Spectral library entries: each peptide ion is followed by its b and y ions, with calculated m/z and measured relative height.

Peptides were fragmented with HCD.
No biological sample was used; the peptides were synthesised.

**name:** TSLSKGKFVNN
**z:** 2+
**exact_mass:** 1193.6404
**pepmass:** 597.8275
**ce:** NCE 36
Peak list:
1006.568	0.13 y9
948.551	0.40 b9
893.484	0.75 y8
849.483	0.22 b8
806.452	0.56 y7
702.414	0.21 b7
678.357	0.57 y6
547.304	0.29 y10^2+
531.801	0.13 b10^2+
503.788	0.19 y9^2+
447.246	0.19 y8^2+
389.203	0.13 b4
302.171	0.10 b3
247.104	0.68 y2
189.087	1.00 b2
133.061	0.62 y1

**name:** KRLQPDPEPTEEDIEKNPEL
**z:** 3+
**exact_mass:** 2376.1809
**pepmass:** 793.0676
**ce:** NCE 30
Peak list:
1413.674	0.03 y12
1316.622	0.01 y11
1291.664	0.01 b11
1215.574	0.03 y10
1162.621	0.01 b10
1125.050	0.01 y19^2+
1123.550	0.02 b19^2+
1086.531	0.04 y9
1010.503	0.09 b17^2+
964.521	0.55 b8
957.489	0.06 y8
953.481	0.05 b16^2+
926.428	0.02 y16^2+
889.434	0.07 b15^2+
842.462	0.05 y7
835.478	0.03 b7
824.912	0.04 b14^2+
820.388	0.04 y14^2+
768.370	0.13 b13^2+
738.426	1.00 b6
729.378	0.16 y6
710.857	0.06 b12^2+
707.341	0.13 y12^2+
646.336	0.09 b11^2+
623.399	0.03 b5
600.335	0.10 y5
581.814	0.05 b10^2+
531.291	0.05 b9^2+
526.346	0.22 b4
482.764	0.28 b8^2+
472.240	0.09 y4
418.243	0.08 b7^2+
398.287	0.02 b3
369.716	0.25 b6^2+
358.197	0.45 y3
312.203	0.03 b5^2+
285.203	0.03 b2
261.145	0.03 y2
132.102	0.06 y1

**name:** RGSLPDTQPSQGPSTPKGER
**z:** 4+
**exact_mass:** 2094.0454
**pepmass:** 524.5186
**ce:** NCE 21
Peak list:
928.485	0.01 y9
871.463	0.01 y8
855.432	0.10 b8
792.884	0.01 y15^2+
735.371	0.01 y14^2+
727.373	0.04 b7
704.844	0.01 b14^2+
684.847	0.01 y13^2+
626.326	0.12 b6
620.818	1.00 y12^2+
612.802	0.01 b12^2+
586.331	0.01 y5
572.291	0.04 y11^2+
561.276	0.01 y16^3+
528.775	0.03 y10^2+
520.262	0.14 b10^2+
490.583	0.01 y14^3+
476.746	0.01 b9^2+
464.746	0.03 y9^2+
456.900	0.01 y13^3+
436.235	0.01 y8^2+
428.220	0.05 b8^2+
414.214	0.26 y12^3+
364.190	0.11 b7^2+
361.183	0.01 y3
313.666	0.01 b6^2+
256.153	0.01 b5^2+
175.119	0.01 y1

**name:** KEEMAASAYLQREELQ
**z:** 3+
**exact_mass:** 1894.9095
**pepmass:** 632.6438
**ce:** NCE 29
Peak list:
1236.622	0.01 y10
1149.590	0.02 y9
1094.519	0.02 b10
1078.553	0.07 y8
981.435	0.19 b9
915.489	0.26 y7
875.427	0.36 b15^2+
819.893	0.13 y14^2+
818.885	0.64 b14^2+
818.371	0.37 b8
802.405	0.40 y6
755.372	0.04 y13^2+
754.364	0.11 b13^2+
747.334	0.11 b7
689.852	0.08 y12^2+
689.843	0.08 b12^2+
674.347	0.19 y5
660.302	0.12 b6
589.265	0.09 b5
539.780	0.01 y8^2+
518.228	0.04 b4
491.221	0.01 b9^2+
458.248	0.04 y7^2+
409.689	0.02 b8^2+
401.706	0.01 y6^2+
389.203	0.01 y3
387.187	0.02 b3
374.171	0.02 b7^2+
330.655	0.01 b6^2+
260.160	0.28 y2
258.145	0.04 b2
147.076	1.00 y1

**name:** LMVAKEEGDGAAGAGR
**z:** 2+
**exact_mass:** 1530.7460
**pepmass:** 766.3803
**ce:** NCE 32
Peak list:
1287.629	0.16 y14
1188.560	0.47 y13
1117.523	0.45 y12
989.428	1.00 y11
860.386	0.48 y10
731.343	0.39 y9
709.838	0.14 y15^2+
679.324	0.06 b15^2+
672.375	0.14 b6
644.318	0.24 y14^2+
594.784	0.36 y13^2+
559.295	0.74 y7
415.237	0.06 b4
344.200	0.41 b3
245.132	0.63 b2
232.140	0.15 y2
175.119	0.15 y1

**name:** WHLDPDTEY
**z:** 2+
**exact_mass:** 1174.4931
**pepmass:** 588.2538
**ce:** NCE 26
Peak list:
994.427	0.89 b8
865.384	0.38 b7
764.336	0.25 b6
739.278	0.01 y6
649.309	0.02 b5
624.251	0.07 y5
552.257	0.39 b4
497.717	0.09 b8^2+
437.230	0.10 b3
433.196	0.13 b7^2+
412.171	0.04 y3
382.672	0.02 b6^2+
324.146	0.16 b2
311.124	0.07 y2
182.081	1.00 y1